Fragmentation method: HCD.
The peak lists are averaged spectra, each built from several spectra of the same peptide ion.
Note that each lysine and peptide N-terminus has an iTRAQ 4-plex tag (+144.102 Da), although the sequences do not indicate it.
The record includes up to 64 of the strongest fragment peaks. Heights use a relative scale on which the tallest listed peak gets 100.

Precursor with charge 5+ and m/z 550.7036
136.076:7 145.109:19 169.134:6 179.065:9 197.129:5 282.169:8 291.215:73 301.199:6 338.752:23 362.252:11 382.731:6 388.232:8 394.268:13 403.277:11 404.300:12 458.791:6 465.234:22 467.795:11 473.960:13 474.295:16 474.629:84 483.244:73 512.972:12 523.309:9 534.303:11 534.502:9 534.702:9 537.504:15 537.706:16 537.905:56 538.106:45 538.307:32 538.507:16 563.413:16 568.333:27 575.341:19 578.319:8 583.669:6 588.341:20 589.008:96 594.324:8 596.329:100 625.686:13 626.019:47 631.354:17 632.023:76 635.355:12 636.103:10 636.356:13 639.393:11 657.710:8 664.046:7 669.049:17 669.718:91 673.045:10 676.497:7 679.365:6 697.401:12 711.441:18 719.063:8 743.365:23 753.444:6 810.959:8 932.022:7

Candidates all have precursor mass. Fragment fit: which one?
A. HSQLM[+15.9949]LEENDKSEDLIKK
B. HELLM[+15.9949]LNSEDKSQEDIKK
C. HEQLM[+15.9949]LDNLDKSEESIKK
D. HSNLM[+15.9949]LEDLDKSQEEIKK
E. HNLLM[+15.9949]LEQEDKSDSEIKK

The peptide is HSNLM[+15.9949]LEDLDKSQEEIKK (D). Matched b and y ions stand at 5 for A, 6 for B, 5 for C, 17 for D and 6 for E.

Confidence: 99%
Fragment ions: 596.329 -> b4; 589.008 -> y11+++; 669.718 -> y13+++; 474.629 -> y8+++; 632.023 -> y12+++; 483.244 -> b3; 291.215 -> y1; 537.905 -> precursor-CH4SO^5; 538.106 -> precursor-CH4SO^5 iso1; 538.307 -> precursor-CH4SO^5 iso2; 568.333 -> a4; 338.752 -> y3++; 743.365 -> b5; 465.234 -> b3-H2O; 588.341 -> internal LDKS; 575.341 -> y7++; 145.109 -> tag ion; 711.441 -> y8++; 538.507 -> precursor-CH4SO^5 iso3; 563.413 -> y2; 394.268 -> y4-H2O++; 512.972 -> y9+++; 403.277 -> y4++; 467.795 -> y5++; 523.309 -> y6-NH3++; 282.169 -> b1; 578.319 -> b4-H2O; 388.232 -> internal DK; 676.497 -> y3; 679.365 -> b5-CH4SO; 458.791 -> y5-H2O++